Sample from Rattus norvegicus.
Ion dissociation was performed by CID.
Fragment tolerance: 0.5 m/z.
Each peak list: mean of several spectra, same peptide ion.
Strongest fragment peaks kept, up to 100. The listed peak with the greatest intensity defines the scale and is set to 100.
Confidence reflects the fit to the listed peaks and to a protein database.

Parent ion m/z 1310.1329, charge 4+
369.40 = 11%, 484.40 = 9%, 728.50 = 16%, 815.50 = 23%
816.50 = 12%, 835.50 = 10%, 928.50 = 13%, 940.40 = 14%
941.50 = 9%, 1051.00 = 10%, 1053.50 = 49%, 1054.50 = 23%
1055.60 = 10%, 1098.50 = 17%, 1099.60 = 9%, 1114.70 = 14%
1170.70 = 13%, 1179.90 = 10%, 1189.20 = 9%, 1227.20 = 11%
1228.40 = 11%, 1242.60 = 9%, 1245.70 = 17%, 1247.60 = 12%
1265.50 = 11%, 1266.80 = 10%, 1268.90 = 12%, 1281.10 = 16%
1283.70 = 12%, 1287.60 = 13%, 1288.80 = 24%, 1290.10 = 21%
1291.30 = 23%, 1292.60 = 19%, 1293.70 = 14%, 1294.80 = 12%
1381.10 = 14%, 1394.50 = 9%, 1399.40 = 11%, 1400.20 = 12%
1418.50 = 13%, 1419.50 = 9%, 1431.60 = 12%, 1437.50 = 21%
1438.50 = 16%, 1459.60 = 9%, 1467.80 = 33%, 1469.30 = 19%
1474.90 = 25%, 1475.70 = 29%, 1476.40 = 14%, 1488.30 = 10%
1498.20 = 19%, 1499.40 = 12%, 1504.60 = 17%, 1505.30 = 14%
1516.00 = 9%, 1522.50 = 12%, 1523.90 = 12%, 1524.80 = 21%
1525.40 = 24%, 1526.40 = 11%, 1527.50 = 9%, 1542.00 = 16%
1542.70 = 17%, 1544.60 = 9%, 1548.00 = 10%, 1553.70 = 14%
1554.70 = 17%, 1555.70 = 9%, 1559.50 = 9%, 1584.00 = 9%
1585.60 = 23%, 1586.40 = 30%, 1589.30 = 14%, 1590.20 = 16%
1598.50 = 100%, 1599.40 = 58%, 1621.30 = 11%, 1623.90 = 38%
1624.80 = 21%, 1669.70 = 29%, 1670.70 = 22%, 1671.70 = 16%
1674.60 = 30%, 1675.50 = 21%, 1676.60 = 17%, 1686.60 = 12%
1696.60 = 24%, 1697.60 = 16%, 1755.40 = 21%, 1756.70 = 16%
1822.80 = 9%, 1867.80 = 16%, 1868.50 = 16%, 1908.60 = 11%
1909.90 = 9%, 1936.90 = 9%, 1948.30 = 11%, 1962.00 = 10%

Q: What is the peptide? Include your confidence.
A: VLGFC[+57.0215]HLLLPDEQFPEGFQFDTDEVNFPVDNLC[+57.0215]FVGLISMIDPPR (99%)

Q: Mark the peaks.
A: y6 at 728.50, y7 at 815.50, y7 isotope at 816.50, b14 2+ at 835.50, y8 at 928.50, b8 at 940.40, b8 isotope at 941.50, b9 at 1053.50, b9 isotope at 1054.50, y10 at 1098.50, y10 isotope at 1099.60, b19 2+ at 1114.70, b21 2+ at 1245.70, b11-H2O at 1247.60, b11 at 1265.50, y22 2+ at 1266.80, b12 at 1394.50, b25 2+ at 1467.80, y13 at 1504.60, b26 2+ at 1524.80, b27-H2O 2+ at 1589.30, b27 2+ at 1598.50, b14 at 1669.70, b14 isotope at 1670.70, b29 2+ at 1696.60, b32 2+ or a16 at 1867.80